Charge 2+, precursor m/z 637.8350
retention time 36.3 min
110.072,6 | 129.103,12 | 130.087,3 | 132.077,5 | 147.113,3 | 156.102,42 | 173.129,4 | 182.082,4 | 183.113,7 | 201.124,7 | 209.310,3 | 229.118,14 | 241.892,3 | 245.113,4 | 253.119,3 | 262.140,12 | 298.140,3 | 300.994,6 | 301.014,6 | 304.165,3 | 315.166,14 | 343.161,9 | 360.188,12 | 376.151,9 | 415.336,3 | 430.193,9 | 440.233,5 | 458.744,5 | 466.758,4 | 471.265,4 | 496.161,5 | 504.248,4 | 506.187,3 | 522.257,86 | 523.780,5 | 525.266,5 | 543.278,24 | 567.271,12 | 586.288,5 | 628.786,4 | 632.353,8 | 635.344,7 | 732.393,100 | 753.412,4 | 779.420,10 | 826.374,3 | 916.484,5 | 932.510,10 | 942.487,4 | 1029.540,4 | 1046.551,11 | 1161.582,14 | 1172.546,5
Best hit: LDNK[Lactyl]PLPYDK, 0.90
Mods: lactylation on K4 | Elemental formula: C58H91N13O19 | Monoisotopic mass: 1273.6554 Da | Matched intensity: 67% | Precursor neutral mass: 1273.655 Da | Order not shown by the fragments: P7-Y8
Labelled peaks: y1 (147.11), y2 (262.14), y4 (522.26), y5 (635.34), y6 (732.39), y7 (932.51), y7^2 (466.76), y8 (1046.55), y8^2 (523.78), y9 (1161.58), b2 (229.12), b3 (343.16), b4 (543.28), b6 (753.41), y1-H2O (129.10), y1-NH3 (130.09), y2-NH3 (245.11), y4-H2O (504.25), b4-H2O (525.27), a2 (201.12), a3 (315.17), int PYD (376.15), int DNK[Lactyl] (430.19), int PLPYD (586.29)

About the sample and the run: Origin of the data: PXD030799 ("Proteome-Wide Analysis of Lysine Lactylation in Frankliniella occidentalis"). The analysed material came from Frankliniella sp. BIOUG14947-G11. Survey of lysine lactylation across the proteome of the western flower thrips, a vector of plant viruses. Whole thrips proteins were digested and lactylated peptides were enriched with an anti-lactyllysine antibody; there are no experimental groups. The sample: material: whole insect; extract: anti-lactyllysine immunoaffinity enrichment. Digestion of the proteins employed trypsin. Mass spectrometer Q Exactive HF, fragmentation HCD.